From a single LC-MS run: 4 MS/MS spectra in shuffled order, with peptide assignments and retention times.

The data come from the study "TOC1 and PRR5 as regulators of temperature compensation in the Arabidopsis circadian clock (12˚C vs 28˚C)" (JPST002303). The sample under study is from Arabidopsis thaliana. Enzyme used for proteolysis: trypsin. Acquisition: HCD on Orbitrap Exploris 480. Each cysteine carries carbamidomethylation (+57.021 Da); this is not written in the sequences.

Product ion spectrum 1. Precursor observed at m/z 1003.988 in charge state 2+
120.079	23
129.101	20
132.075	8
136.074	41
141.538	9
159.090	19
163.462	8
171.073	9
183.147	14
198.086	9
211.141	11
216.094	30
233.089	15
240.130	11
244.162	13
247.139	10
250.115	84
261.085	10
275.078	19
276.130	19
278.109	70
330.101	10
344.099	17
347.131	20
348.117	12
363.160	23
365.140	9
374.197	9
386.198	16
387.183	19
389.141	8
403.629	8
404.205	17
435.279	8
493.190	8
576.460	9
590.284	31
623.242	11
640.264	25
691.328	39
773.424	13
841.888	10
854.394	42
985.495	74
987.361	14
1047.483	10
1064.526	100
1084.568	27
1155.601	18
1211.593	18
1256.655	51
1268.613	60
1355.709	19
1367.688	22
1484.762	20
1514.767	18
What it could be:
  NYSQFVGFPIYTWQEK - confident, 99%
Peak assignments: 120.079 [immonium F], 129.101 [y1-H2O], 136.074 [immonium Y], 159.090 [immonium W], 183.147 [int(PI-CO)], 198.086 [int(SQ-H2O)], 211.141 [int(PI)], 216.094 [int(SQ)], 247.139 [int(FV)], 250.115 [a2], 261.085 [b2-NH3], 276.130 [int(QF)], 278.109 [b2], 347.131 [b3-H2O], 348.117 [b3-NH3], 363.160 [int(SQF)], 365.140 [b3], 386.198 [y3-H2O], 387.183 [y3-NH3], 404.205 [y3], 590.284 [y4], 623.242 [b5-NH3], 640.264 [b5], 691.328 [y5], 854.394 [y6], 1064.526 [y8], 1211.593 [y9], 1268.613 [y10], 1367.688 [y11]
RT: 85.3 min

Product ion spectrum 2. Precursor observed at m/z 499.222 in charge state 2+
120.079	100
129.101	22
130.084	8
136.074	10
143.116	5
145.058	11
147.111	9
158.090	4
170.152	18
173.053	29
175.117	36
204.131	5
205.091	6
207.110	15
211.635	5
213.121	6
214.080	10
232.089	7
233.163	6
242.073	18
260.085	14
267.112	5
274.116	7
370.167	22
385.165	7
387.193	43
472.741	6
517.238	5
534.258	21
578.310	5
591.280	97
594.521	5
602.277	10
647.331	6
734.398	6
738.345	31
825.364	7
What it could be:
  DGSFGFPDR - confident, 99%
Peak assignments: 120.079 [immonium F], 145.058 [a2], 158.090 [y1-NH3], 173.053 [b2], 175.117 [y1], 232.089 [a3], 242.073 [b3-H2O], 260.085 [b3], 370.167 [y3-NH3], 387.193 [y3], 517.238 [y4-NH3], 534.258 [y4], 591.280 [y5], 738.345 [y6]
RT: 43.9 min

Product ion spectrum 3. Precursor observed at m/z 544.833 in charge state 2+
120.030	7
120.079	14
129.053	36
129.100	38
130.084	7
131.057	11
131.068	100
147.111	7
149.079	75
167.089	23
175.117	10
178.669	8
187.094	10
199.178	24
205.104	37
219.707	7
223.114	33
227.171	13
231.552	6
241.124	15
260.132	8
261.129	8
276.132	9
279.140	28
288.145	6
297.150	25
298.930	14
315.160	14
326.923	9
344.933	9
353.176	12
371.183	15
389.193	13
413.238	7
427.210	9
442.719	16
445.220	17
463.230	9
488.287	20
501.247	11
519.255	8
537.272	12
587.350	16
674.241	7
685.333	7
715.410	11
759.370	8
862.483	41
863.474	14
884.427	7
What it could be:
  IIFQVGQKR - probable, 95%
Peak assignments: 120.079 [immonium F], 175.117 [y1], 199.178 [a2], 227.171 [b2], 488.287 [y4], 587.350 [y5], 715.410 [y6], 862.483 [y7]
RT: 30.7 min

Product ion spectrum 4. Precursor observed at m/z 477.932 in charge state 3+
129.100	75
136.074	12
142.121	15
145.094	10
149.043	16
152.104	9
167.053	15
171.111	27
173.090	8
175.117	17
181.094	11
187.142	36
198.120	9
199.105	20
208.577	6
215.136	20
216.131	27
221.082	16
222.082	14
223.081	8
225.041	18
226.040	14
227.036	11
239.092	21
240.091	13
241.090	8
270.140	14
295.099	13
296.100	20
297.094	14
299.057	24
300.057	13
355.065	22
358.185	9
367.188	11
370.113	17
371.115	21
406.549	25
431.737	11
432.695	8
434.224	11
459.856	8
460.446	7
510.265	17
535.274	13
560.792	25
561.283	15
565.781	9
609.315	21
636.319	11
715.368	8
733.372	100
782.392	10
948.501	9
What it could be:
  LTPTASKPTTSTAR - confident, 99%
Peak assignments: 175.117 [y1], 187.142 [a2], 215.136 [b2], 270.140 [int(PTA)], 358.185 [y7-H2O++], 367.188 [y7++], 406.549 [y12+++], 434.224 [y4], 510.265 [y10++], 535.274 [y5], 560.792 [y11++], 609.315 [y12++], 636.319 [y6], 715.368 [y7-H2O], 733.372 [y7], 948.501 [y9]
RT: 12.8 min